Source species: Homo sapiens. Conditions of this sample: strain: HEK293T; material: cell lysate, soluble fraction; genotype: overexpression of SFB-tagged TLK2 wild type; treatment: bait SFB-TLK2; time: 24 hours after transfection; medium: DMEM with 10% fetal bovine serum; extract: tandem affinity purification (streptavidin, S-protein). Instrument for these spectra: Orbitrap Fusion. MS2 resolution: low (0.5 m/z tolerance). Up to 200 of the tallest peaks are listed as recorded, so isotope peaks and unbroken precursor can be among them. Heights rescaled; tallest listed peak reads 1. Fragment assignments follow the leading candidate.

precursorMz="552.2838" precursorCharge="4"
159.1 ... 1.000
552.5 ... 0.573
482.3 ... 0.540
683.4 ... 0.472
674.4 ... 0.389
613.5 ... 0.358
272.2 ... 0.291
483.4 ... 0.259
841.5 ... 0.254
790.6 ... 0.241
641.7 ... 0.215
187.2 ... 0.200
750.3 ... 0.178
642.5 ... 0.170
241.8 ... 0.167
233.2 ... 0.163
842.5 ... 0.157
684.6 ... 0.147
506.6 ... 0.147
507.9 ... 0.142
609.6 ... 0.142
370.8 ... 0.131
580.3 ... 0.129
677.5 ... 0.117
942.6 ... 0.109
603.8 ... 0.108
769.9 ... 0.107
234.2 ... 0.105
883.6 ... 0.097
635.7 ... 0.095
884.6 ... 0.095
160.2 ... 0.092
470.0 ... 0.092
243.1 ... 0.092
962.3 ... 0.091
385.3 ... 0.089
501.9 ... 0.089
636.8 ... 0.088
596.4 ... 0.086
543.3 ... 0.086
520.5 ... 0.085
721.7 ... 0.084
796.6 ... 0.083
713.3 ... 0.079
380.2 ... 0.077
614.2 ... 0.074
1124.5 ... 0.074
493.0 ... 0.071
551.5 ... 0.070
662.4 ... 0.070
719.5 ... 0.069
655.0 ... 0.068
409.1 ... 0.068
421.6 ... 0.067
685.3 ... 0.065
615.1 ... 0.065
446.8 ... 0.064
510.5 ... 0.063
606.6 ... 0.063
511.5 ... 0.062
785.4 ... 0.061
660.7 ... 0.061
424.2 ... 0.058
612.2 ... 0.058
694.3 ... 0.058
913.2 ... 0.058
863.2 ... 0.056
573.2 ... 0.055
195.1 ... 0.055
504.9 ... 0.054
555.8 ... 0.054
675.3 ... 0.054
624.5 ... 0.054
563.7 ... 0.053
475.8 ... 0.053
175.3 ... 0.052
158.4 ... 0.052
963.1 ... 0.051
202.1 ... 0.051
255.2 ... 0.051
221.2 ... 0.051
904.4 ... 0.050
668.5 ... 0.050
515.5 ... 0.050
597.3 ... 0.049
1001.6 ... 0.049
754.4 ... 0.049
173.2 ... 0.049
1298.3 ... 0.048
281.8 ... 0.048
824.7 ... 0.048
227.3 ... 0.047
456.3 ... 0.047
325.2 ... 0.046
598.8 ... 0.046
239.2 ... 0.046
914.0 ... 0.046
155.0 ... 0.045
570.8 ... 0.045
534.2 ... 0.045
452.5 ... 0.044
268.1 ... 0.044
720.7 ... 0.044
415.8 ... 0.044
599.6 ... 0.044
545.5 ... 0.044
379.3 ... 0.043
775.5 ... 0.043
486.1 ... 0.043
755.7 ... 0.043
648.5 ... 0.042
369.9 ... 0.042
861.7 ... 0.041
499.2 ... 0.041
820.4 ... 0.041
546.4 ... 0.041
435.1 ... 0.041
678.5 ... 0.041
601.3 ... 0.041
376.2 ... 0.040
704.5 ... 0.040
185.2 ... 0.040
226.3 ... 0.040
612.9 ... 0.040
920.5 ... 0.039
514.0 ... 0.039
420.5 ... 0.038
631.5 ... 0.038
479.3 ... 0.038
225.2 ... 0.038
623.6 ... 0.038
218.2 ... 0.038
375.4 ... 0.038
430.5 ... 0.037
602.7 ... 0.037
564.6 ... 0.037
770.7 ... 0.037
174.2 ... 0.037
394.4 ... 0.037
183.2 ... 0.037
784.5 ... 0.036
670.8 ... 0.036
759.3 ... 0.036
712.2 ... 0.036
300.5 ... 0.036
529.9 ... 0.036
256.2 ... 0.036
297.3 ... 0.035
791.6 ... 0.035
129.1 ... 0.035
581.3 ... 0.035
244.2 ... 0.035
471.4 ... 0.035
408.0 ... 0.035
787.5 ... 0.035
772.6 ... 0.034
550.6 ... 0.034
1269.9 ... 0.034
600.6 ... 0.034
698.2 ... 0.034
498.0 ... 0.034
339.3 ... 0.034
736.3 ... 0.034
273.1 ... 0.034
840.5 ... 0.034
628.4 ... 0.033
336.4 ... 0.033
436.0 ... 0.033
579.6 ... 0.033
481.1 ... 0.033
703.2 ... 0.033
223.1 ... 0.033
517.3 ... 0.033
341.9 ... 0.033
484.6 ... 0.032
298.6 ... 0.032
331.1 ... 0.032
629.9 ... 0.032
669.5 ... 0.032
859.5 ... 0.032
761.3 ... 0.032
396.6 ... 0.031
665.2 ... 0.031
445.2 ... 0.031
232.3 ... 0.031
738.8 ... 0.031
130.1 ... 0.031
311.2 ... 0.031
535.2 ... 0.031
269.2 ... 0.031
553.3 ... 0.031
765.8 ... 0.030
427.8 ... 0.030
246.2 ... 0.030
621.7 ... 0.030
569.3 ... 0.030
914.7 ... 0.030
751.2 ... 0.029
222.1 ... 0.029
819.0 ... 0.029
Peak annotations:
272.2 → y2
385.3 → y3
482.3 → y4
241.8 → y4++
596.4 → y5
683.4 → y6
796.6 → y7
883.6 → y8
750.3 → y13++
609.6 → y16+++
962.3 → y17++
674.4 → y18+++
187.2 → b2
613.5 → b12-H3PO4++
159.1 → a2
641.7 → y18-H3PO4+++ or y17+++
684.6 → y6 13C
Ranked matches:
#1 SVPPVARSS[Phospho]PQHSLSNPLPR [80%]
#2 SVPPVARS[Phospho]SPQHSLSNPLPR [15%]
Organism: Homo sapiens; Neutral mass: 2205.106 Da